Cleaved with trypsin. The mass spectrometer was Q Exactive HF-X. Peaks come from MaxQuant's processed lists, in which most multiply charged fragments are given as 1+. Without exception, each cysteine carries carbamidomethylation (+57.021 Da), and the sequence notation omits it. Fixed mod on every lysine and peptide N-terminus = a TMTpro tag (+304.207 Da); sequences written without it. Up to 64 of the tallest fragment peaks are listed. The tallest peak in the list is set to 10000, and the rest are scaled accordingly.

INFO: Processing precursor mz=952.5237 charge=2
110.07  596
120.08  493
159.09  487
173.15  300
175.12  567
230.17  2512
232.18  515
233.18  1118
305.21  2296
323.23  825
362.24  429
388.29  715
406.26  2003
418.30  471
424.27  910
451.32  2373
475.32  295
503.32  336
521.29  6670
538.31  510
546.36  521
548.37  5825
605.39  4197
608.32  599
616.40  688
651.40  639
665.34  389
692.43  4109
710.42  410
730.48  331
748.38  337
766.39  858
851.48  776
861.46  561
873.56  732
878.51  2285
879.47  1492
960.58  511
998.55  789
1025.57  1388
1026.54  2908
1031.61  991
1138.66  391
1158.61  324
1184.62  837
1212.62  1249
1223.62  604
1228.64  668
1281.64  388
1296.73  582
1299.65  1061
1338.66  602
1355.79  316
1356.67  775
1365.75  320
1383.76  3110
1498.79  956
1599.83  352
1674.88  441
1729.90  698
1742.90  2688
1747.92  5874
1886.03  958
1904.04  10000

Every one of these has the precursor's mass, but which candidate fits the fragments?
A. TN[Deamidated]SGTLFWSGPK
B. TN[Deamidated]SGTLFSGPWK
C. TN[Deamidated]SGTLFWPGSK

TN[Deamidated]SGTLFWSGPK, listed as A. b and y ions with a match: 20 for A, 14 for B and 16 for C.

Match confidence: 0.99
Peaks accounted for: 120.08 -> imm(F) | 159.09 -> imm(W) | 305.21 -> intact tag | 406.26 -> b1 | 451.32 -> y1 | 521.29 -> b2 | 548.37 -> y2 | 605.39 -> y3 | 608.32 -> b3 | 665.34 -> b4 | 692.43 -> y4 | 748.38 -> b5-18 | 766.39 -> b5 | 851.48 -> a6 | 861.46 -> b6-18 | 878.51 -> y5 | 879.47 -> b6 | 998.55 -> a7 | 1025.57 -> y6 | 1026.54 -> b7 | 1138.66 -> y7 | 1184.62 -> a8 | 1212.62 -> b8 | 1281.64 -> b9-18 | 1296.73 -> y9 | 1299.65 -> b9 | 1338.66 -> b10-18 | 1356.67 -> b10 | 1365.75 -> y10-18 | 1383.76 -> y10 | 1498.79 -> y11 | 1904.04 -> precursor